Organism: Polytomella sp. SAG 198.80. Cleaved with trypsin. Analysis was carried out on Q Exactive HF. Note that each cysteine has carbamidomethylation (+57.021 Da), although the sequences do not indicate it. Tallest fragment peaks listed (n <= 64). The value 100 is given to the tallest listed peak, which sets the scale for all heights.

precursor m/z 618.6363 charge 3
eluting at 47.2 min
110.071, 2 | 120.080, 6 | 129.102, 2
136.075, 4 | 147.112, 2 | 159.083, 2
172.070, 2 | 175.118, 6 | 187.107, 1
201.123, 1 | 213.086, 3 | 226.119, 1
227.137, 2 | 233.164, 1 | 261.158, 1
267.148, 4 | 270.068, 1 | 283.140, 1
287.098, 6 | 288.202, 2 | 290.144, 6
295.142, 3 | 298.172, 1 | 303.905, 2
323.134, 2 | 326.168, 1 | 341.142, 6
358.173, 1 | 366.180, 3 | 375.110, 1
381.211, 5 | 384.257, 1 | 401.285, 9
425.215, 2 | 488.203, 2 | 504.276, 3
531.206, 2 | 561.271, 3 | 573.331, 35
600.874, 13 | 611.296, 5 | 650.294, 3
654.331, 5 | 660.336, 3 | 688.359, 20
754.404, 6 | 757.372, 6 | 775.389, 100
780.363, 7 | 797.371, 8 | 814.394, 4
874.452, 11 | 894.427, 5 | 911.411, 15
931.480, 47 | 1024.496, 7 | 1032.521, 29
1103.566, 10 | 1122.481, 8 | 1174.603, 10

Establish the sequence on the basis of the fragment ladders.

Precursor: m/z 618.6363; charge: 3+; neutral mass: 1852.887 Da.

Reading from the C-terminal end, the y series starts at water plus a proton (19.018):
y1 175.118: +156.100 = R
y2 288.202: +113.084 = L/I
y3 401.285: +113.083 = L/I
y5 573.331: +172.046 = perhaps D + G (order unknown)
y6 688.359: +115.028 = D
y7 775.389: +87.030 = S
y8 874.452: +99.063 = V
y9 931.480: +57.028 = G
y10 1032.521: +101.041 = T
y11 1103.566: +71.045 = A
y12 1174.603: +71.037 = A
Last y -> MH+ (whole peptide): 679.29 = residues left unassigned

The b ladder begins at 1.007 (a proton) and is read from the N-terminus:
b2 172.070: +171.063 = perhaps G + N (order unknown)
b3 287.098: +115.028 = D

b 287.098 plus y 1174.603 differs from the neutral mass plus two protons by 393.20 = residues left unassigned

Sequence with mass gaps: [gap 171.063]D[gap 393.20]AATGVSD[gap 172.046]LLR. Any L could be I.

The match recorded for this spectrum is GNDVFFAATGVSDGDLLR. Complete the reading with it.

171.063: GN, 171.064 by calculation
393.20: VFF, 393.205 by calculation
172.046: GD, 172.048 by calculation
Whole peptide: calculated 1852.896 Da, measured 1852.887.

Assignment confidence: very strong, 99%
Fragment ions: 175.118 = y1+ | 288.202 = y2+ | 401.285 = y3+ | 573.331 = y5+ | 688.359 = y6+ | 775.389 = y7+ | 874.452 = y8+ | 931.480 = y9+ | 1032.521 = y10+ | 1103.566 = y11+ | 1174.603 = y12+ | 172.070 = b2+ | 287.098 = b3+ | 384.257 = y3-NH3+ | 757.372 = y7-H2O+ | 270.068 = b3-NH3+ | 187.107 = internal-VS | 267.148 = internal-FF-CO | 295.142 = internal-FF | 366.180 = internal-FFA | 375.110 = internal-SDGD | 120.080 = imm(F)